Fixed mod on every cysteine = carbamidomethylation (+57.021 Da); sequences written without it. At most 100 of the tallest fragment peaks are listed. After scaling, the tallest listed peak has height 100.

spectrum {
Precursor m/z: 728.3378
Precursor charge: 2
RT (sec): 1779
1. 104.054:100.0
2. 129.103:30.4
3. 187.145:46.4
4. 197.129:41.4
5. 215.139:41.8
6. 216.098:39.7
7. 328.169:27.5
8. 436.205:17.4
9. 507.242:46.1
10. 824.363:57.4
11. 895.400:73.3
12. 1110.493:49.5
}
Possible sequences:
* LTMSQASTEASSDK (90%)
PTMs: none
Chemical formula: C57H98N16O26S
Calculated monoisotopic mass: 1454.6559 Da
Error: +3.5 ppm
Intensity explained: 100%
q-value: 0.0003
Order taken from the database: L1-T2, S4-Q5, S7-E9, S11-K14
Peak identities:
  436.205 y_4
  507.242 y_5
  824.363 y_8
  895.400 y_9
  1110.493 y_11
  215.139 b_2
  129.103 y_1-H2O
  197.129 b_2-H2O
  328.169 b_3-H2O
  187.145 a_2
  216.098 internal SQ
  104.054 Imm-M

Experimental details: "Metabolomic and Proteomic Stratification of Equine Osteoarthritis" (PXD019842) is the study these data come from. The biological source of the sample is Equus caballus. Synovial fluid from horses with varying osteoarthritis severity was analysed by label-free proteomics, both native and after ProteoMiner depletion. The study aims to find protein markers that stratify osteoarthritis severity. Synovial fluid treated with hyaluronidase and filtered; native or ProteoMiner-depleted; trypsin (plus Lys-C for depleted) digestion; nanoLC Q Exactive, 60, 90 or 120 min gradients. Experimental condition: material: synovial fluid; extract: ProteoMiner depleted. The digestion used trypsin. Tandem mass spectra were obtained on Q Exactive.